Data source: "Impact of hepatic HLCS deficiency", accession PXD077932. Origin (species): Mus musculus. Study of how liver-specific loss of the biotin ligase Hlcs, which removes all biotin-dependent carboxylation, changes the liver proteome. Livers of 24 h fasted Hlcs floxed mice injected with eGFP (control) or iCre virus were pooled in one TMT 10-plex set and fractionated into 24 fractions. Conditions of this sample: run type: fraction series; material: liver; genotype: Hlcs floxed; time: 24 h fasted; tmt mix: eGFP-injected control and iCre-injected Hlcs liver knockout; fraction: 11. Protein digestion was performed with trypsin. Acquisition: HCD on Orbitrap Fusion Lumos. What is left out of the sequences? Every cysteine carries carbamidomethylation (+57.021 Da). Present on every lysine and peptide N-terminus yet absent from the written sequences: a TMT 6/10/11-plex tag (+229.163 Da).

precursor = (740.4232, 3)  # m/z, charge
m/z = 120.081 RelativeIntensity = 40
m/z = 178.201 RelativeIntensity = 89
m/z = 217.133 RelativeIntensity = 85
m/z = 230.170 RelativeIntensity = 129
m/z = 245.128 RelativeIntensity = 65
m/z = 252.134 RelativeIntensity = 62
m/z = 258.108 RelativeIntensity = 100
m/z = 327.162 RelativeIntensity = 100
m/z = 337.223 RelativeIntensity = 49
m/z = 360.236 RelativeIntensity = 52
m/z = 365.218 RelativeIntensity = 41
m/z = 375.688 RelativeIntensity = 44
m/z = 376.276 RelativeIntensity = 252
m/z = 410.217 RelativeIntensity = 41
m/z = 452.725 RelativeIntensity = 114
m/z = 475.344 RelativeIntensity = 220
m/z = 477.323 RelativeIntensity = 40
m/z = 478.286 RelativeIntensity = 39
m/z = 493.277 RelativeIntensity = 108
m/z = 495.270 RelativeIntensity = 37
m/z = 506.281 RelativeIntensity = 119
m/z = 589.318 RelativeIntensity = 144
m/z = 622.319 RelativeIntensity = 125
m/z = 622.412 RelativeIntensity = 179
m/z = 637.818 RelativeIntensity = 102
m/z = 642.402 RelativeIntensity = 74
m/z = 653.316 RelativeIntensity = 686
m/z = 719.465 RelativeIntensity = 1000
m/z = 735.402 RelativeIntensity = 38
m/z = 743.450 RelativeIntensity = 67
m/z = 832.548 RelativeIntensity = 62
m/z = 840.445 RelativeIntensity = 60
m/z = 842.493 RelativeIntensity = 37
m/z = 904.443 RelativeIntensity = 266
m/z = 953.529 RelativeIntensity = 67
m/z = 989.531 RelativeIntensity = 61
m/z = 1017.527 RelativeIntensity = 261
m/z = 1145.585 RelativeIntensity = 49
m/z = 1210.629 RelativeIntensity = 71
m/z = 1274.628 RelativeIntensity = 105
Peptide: EFM[+15.9949]PPGLQELIPFVK
Match probability: 99%
PTMs: oxidation on M3
Molecular formula: C100[13C]8H169N19[15N]2O26S
Calculated mass: 2218.2477 Da
Error: +0.0 ppm
Backbone bonds with an ion: 11 of 14
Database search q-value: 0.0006
Organism: Mus musculus
Measured neutral mass: 2218.248 Da
Matched peaks: {"y1": 376.276, "y2": 475.344, "y3": 622.412, "y4": 719.465, "y4(2+)": 360.236, "y5": 832.548, "b2": 506.281, "b3": 653.316, "b6": 904.443, "b7": 1017.527, "b8": 1145.585, "b9": 1274.628, "b3-CH4SO": 589.318, "b6-CH4SO": 840.445, "b7-CH4SO": 953.529, "b9-CH4SO": 1210.629, "a2": 478.286, "a7": 989.531, "int PF-CO": 217.133, "int PF": 245.128, "int PPG": 252.134, "int QE": 258.108, "int PPGL": 365.218, "int PPGLQ": 493.277, "int PPGLQE": 622.319, "F immonium": 120.081, "whole tag": 230.170}